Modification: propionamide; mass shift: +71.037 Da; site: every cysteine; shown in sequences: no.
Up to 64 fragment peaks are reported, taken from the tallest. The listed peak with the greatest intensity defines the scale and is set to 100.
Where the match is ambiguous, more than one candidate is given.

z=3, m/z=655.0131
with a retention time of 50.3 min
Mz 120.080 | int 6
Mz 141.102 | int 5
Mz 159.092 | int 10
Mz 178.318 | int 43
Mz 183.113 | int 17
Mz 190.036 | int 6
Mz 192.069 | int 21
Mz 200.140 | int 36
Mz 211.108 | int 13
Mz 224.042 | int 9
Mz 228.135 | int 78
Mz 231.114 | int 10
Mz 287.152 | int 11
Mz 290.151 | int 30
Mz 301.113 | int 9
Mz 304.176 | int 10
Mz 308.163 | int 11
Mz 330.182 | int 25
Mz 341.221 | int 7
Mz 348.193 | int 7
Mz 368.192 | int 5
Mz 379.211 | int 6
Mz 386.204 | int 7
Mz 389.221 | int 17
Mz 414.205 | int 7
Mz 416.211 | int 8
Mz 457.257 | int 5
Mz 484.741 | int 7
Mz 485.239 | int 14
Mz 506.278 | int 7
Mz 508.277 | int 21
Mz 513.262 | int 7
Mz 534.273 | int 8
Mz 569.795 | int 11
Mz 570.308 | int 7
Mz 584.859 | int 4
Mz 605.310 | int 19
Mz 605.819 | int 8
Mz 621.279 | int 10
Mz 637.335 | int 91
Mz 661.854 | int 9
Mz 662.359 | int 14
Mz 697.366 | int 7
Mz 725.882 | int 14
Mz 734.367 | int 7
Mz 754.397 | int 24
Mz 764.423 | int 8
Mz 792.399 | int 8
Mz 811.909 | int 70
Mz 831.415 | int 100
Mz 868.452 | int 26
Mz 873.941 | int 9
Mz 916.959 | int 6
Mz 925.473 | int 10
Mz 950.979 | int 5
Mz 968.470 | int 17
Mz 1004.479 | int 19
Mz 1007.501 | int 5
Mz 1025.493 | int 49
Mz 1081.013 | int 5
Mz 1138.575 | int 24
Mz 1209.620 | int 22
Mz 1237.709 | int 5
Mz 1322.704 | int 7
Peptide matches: {"INLN(+0.98)GGAIALGHPLGCSGAR": "highly likely"}
Formula: C83H139N27O26S
Calculated monoisotopic mass: 1962.0105 Da
Precursor error: +3.5 ppm
Share of listed intensity explained: 54%
Cleavages seen: 13 of 19
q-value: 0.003
Order not shown by the fragments: N4-G5, G15-R20
Annotated peaks: 621.279 is y6; 734.367 is y7; 831.415 is y8; 416.211 is y8^2; 968.470 is y9; 484.741 is y9^2; 1025.493 is y10; 1138.575 is y11; 569.795 is y11^2; 1209.620 is y12; 605.310 is y12^2; 1322.704 is y13; 661.854 is y13^2; 697.366 is y14^2; 725.882 is y15^2; 811.909 is y17^2; 868.452 is y18^2; 925.473 is y19^2; 228.135 is b2; 341.221 is b3; 513.262 is b5; 916.959 is y19-NH3^2; 211.108 is b2-NH3; 200.140 is a2; 301.113 is N(+0.98)GGA internal; 379.211 is ALGH internal; 662.359 is y13^2 iso1

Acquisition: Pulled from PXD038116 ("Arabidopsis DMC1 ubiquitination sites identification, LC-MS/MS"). Recorded for this sample: organism: Arabidopsis thaliana; material: recombinant DMC1 protein purified from Escherichia coli; treatment: in vitro ubiquitination assay. The proteins underwent trypsin digestion. The instrument used was Orbitrap Fusion Lumos.